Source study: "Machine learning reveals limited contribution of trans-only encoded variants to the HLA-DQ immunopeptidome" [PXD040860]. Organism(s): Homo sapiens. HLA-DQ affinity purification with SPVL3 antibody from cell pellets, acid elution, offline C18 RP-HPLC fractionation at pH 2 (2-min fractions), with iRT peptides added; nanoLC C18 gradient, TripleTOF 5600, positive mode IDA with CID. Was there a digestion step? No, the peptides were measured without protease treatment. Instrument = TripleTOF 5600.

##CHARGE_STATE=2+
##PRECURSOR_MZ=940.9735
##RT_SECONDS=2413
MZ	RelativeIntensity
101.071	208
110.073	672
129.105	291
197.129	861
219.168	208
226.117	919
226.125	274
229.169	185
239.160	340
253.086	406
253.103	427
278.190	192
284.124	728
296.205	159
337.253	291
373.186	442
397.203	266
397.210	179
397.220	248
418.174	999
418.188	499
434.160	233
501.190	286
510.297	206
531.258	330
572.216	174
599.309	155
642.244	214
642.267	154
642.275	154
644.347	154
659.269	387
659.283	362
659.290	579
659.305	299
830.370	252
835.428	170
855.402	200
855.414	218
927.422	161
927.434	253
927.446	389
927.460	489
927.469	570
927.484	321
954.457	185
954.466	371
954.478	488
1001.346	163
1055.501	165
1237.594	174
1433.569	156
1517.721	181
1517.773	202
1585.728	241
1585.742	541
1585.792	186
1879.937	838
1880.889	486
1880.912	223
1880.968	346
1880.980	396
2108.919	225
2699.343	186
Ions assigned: 418.174 is y3 +HDF | 531.258 is y4 +I | 644.347 is y5 +I | 927.460 is y8 +PAD | 1585.728 is y15 | 197.129 is b2 +VP | 296.205 is b3 +V | 954.466 is b10 | 1237.594 is b13 +PAD | 278.190 is b3-H2O | 1880.912 is parent | 284.124 is internal-DPA | 373.186 is internal-PQF | 397.210 is internal-PADI | 510.297 is internal-PADII | 101.071 is Q immonium | 110.073 is H immonium
Call: VPVPQFGGGDPADIIHDF
Certainty: good
Alternative assignments: -
Mods: none; Chemical formula: C87H125N21O26; Calculated mass: 1879.9105 Da; Share of listed intensity explained: 31%; Cleavages seen: 6 of 17; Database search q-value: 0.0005; Taxon: Homo sapiens; Order not fixed by the main ion series: V1-P2, P4-D10, P11-D13, H16-F18